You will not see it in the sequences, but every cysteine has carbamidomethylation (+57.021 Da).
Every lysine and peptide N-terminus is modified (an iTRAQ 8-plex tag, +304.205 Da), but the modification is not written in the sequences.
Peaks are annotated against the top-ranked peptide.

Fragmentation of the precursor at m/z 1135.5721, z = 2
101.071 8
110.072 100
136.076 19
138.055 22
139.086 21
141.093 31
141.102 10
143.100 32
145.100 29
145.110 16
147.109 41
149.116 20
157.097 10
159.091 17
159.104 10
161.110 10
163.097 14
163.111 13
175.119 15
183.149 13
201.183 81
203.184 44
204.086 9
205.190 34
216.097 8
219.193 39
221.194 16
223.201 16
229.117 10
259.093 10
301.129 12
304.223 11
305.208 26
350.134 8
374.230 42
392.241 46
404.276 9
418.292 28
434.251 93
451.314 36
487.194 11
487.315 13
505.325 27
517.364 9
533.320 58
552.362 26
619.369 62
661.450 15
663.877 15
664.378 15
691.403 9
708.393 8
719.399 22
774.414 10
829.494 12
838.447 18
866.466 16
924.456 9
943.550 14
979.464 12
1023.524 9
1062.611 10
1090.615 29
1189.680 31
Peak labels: 392.241 (b1 +S), 505.325 (b2 +I), 619.369 (b3 +N), 829.494 (b5 +PL), 943.550 (b7 +GG), 1090.615 (b8 +F), 1189.680 (b9 +V), 663.877 (b10^2 +H), 838.447 (b13^2 +YGE), 487.315 (b2-H2O), 350.134 (internal YGE), 487.194 (internal HYGE), 110.072 (Imm-H), 136.076 (Imm-Y), 305.208 (tag ion), 664.378 (b10^2+i)
Sequence: SINPLGGFVHYGEVTNDF, probability 0.99
Modified residues: only the fixed ones; Calculated monoisotopic mass: 2269.1322 Da; Error: -1.1 ppm; Explained intensity: 30%; Cleavages seen: 9 of 17; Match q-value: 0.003; Source protein: Large ribosomal subunit protein uL3 (RPL3, P39023); Residues: 313-330; Organism: Homo sapiens; Observed mass: 2269.130 Da; Peptide ends: one end was not made by the enzyme; Order not fixed by the main ion series: P4-L5, Y11-E13, V14-F18

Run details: Sample organism: Homo sapiens. Protease: trypsin. For these measurements the instrument was Q Exactive.